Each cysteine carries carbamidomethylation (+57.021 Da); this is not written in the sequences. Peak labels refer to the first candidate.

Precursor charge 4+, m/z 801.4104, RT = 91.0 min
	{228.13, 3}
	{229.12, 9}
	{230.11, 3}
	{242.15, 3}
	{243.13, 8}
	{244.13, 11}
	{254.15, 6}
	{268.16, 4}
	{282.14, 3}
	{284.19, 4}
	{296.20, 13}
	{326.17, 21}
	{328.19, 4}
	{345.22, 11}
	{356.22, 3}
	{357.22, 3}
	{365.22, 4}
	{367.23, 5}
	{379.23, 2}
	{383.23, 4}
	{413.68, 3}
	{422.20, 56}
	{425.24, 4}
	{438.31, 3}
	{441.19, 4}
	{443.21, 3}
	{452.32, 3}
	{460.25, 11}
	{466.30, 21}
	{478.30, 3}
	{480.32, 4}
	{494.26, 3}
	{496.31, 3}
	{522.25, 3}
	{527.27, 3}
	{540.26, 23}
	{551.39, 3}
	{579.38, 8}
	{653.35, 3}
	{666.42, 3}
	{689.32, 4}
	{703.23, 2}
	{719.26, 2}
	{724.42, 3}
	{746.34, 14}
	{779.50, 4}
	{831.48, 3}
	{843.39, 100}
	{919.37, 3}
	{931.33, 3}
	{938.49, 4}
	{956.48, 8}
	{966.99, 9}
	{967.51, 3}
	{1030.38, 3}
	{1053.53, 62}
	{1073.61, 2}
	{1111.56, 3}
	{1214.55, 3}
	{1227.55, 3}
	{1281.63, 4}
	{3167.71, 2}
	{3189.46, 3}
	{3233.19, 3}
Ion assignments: y3 at 345.22; y4 at 460.25; y6 at 689.32; y7 at 746.34; y8 at 843.39; y8++ at 422.20; y9 at 956.48; y10 at 1053.53; y10++ at 527.27; y12 at 1281.63; b3 at 284.19; b5 at 480.32; b6 at 579.38; b7 at 666.42; b8 at 779.50; y8-NH3++ at 413.68; a5 at 452.32; a6 at 551.39; internal LD at 229.12; internal GIP at 268.16; internal PVV at 296.20; internal PDL at 326.17; internal DLV at 328.19; internal PIPG at 365.22; internal GIPV at 367.23; internal PVVS at 383.23; internal PDLV at 425.24; internal DPDL at 441.19; internal DLVD at 443.21; internal PVVSI at 496.31; internal PDLVD at 540.26; internal PDLVDI at 653.35
Peptide: LGIPVVSILDTNCDPDLVDIPIPGNDDAVR, probability 90%
Formula: C139H228N36O48S | Precursor mass error: -3.2 ppm | Backbone bonds with an ion: 13 of 29 | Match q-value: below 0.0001 | Source protein: Small ribosomal subunit protein uS2c (rps2, A0T0E0) | Protein positions: 179-208 | Precursor neutral mass: 3201.612 Da | Order taken from the database: L1-I3, P4-V5, L9-V18, D19-I20, N25-D26, A28-R30

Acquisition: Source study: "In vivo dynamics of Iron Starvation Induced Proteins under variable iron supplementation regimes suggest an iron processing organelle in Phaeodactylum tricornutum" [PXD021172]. Sample source (organism): Phaeodactylum tricornutum. Sample conditions: material: cells. enzyme=trypsin. Run on Q Exactive Plus.